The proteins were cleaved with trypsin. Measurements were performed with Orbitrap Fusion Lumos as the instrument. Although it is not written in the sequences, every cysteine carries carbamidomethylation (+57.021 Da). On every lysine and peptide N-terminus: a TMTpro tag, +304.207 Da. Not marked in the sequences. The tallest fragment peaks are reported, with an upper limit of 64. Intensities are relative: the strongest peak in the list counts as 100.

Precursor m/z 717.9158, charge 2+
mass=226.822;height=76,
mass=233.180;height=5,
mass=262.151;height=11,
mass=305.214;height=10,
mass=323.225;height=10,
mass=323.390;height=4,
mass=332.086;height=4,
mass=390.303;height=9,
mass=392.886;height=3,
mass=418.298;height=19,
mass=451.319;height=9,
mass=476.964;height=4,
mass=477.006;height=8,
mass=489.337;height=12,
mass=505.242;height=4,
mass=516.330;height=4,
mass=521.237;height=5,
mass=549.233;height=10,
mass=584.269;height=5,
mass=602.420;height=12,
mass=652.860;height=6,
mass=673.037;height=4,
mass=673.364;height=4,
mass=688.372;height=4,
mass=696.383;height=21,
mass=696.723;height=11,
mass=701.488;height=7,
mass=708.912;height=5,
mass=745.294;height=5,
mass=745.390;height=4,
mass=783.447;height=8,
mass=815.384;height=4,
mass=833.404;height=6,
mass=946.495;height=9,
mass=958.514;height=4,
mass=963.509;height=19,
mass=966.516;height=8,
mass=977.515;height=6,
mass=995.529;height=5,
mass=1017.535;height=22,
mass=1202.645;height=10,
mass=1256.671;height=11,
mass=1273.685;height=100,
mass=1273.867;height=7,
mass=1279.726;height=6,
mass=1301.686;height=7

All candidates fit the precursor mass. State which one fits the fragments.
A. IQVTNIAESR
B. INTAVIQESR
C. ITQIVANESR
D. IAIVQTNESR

The answer is D.

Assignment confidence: 99%
Identified fragments: 262.151 = y2, 305.214 = intact tag, 390.303 = a1, 418.298 = b1, 489.337 = b2, 505.242 = y4, 602.420 = b3, 701.488 = b4, 708.912 = p-H2O^2, 833.404 = y7, 946.495 = y8, 1017.535 = y9